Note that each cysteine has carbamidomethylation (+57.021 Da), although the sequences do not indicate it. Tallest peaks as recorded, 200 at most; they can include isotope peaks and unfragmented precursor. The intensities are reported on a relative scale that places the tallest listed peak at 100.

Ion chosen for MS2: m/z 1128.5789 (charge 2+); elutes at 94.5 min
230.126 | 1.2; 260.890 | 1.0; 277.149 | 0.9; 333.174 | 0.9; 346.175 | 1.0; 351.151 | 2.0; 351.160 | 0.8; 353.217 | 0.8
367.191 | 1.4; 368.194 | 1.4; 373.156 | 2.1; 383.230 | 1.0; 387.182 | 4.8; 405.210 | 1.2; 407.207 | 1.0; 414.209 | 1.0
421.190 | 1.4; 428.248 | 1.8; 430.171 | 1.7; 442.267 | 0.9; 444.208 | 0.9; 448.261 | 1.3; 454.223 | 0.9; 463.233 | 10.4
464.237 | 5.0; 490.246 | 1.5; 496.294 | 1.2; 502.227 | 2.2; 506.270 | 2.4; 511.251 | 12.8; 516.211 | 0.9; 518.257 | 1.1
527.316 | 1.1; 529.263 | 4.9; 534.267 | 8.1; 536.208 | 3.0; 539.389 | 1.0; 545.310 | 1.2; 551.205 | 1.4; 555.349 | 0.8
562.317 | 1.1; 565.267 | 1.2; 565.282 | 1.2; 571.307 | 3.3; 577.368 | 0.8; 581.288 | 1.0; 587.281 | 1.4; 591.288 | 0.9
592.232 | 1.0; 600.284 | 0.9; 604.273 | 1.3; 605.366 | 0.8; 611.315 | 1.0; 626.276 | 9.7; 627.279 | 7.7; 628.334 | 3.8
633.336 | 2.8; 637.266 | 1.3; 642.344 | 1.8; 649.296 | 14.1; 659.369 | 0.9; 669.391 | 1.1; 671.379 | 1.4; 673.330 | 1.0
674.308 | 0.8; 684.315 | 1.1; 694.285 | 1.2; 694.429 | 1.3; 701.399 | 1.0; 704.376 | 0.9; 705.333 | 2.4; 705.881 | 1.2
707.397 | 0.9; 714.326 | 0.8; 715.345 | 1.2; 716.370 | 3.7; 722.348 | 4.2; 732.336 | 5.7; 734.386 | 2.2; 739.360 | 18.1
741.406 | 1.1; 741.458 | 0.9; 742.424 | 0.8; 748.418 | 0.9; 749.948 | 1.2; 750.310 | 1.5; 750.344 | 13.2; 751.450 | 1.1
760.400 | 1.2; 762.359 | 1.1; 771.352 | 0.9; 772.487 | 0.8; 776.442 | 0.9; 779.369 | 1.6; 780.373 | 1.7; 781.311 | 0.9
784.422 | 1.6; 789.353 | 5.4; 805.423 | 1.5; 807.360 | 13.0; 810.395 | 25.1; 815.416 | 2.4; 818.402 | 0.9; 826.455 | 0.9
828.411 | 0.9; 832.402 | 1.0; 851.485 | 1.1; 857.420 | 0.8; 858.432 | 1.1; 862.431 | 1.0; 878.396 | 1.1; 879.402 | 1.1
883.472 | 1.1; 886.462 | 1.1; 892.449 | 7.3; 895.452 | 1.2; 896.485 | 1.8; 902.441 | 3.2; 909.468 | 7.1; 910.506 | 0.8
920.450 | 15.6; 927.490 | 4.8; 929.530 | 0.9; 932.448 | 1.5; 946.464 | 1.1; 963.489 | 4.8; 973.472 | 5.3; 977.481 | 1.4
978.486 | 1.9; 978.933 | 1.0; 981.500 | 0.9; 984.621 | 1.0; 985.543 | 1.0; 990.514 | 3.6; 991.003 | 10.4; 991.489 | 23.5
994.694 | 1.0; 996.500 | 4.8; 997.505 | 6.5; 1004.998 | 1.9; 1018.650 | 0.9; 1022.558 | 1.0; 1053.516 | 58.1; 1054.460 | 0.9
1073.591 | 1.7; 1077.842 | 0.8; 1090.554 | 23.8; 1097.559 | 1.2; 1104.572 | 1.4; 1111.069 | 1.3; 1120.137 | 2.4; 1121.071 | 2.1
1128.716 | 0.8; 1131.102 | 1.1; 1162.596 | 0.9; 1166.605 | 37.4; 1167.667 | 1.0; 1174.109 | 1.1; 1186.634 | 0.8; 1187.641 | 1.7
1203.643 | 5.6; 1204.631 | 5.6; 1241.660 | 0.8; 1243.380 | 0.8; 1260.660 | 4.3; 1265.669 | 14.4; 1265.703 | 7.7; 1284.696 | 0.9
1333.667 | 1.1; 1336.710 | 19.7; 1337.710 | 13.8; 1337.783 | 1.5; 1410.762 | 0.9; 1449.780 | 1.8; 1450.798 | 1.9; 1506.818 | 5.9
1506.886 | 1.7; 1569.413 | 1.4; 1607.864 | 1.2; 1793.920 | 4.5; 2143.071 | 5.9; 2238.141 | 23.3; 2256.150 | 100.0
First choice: LYWADTGLAVIGSVAIDGSGYK - 99%
Modified residues: none
Chemical formula: C104H158N24O32
Monoisotopic mass: 2255.1474 Da
Error: -1.8 ppm
Explained intensity: 70%
Backbone bonds with an ion: 19 of 21
Measured neutral mass: 2255.143 Da
Residues the ladder does not order: G20-K22
Interpreted peaks:
277.149 b2+
367.191 y3+
421.190 internal-YWA
454.223 y4+
463.233 b3+
464.237 b3+ isotope
511.251 y5+
518.257 y11-H2O++
534.267 b4+
626.276 y6+
627.279 y6+ isotope
633.336 y13++
649.296 b5+
722.348 a6+
732.336 b6-H2O+
739.360 y7+
750.344 b6+
779.369 a7+
789.353 b7-H2O+
807.360 b7+
810.395 y8+
892.449 y9-NH3+
902.441 b8-H2O+
909.468 y9+
920.450 b8+
963.489 a9+
973.472 b9-H2O+
978.486 y10-H2O+
981.500 y20-H2O++
990.514 y20++
991.489 b9+
996.500 y10+
1053.516 y11+
1090.554 b10+
1166.605 y12+
1203.643 b11+
1260.660 b12+
1265.669 y13+
1336.710 y14+
1337.710 y14+ isotope
1449.780 y15+
1506.818 y16+
1607.864 y17+
1793.920 y19+
2143.071 y21+
2256.150 precursor+

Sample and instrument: The protein sample was treated with trypsin for digestion. The peptides were measured on timsTOF Pro.